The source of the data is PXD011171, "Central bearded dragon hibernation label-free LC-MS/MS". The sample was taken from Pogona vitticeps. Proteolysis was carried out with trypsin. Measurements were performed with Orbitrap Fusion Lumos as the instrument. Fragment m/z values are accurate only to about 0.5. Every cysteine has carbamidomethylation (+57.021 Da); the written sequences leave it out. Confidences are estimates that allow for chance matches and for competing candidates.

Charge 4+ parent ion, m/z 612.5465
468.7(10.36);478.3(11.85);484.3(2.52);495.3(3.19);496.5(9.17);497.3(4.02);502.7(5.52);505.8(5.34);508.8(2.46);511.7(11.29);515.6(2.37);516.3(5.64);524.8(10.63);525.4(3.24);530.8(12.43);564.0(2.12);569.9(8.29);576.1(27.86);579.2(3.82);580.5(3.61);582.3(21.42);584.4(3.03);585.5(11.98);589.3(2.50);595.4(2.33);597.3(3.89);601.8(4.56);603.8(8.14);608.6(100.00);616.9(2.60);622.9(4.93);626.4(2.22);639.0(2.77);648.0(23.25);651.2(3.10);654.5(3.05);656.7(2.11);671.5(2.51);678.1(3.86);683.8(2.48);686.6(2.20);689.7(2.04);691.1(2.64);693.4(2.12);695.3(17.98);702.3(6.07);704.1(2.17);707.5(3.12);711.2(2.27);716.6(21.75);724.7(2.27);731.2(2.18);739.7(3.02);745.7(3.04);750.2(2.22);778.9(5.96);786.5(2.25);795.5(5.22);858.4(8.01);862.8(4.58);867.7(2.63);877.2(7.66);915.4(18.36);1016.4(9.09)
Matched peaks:
495.3  y3 +CCR
582.3  y4 +S
695.3  y5 +L
858.4  y6 +Y
915.4  y7 +G
1016.4  y8 +T
648.0  b12^2
530.8  b15^3 +HTG
478.3  b13^3 or y3-NH3
716.6  b13^2 or y18^3
Candidates, best first: {"EGNVRVSRELPGHTGYLSCCR": 0.90}
Modifications: only the fixed ones
Elemental formula: C100H163N35O33S2
Theoretical neutral mass: 2446.1594 Da
Error: -1.0 ppm
Intensity explained: 30%
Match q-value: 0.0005
Order not fixed by the main ion series: E1-G12, C19-R21